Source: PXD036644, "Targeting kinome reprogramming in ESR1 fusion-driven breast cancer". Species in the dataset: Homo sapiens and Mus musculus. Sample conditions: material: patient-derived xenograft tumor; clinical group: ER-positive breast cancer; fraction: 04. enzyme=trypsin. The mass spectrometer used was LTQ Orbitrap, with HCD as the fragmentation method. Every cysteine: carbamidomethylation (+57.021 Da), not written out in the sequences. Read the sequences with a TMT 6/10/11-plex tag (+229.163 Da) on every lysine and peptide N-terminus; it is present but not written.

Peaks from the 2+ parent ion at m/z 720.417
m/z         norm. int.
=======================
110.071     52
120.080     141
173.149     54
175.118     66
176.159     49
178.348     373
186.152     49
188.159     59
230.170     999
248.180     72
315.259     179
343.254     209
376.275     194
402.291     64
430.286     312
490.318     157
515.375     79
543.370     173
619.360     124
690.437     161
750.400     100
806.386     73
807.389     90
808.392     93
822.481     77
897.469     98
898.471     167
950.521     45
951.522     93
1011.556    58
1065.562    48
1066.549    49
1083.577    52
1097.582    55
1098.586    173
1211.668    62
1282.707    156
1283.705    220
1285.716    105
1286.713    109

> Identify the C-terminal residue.
K, that is, lysine.

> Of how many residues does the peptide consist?
A total of 8 residues.

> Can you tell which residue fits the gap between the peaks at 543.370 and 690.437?
The spacing of 147.067 matches phenylalanine (F), whose residue mass is 147.068.

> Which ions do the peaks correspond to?
376.275 -> y1, 490.318 -> y2, 619.360 -> y3, 750.400 -> y4, 897.469 -> y5, 1097.582 -> y7, 343.254 -> b1, 430.286 -> b2, 543.370 -> b3, 690.437 -> b4, 950.521 -> b6, 315.259 -> a1, 402.291 -> a2, 515.375 -> a3, 120.080 -> imm F, 230.170 -> whole tag

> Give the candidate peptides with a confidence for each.
#1 LSIFMENK (secure)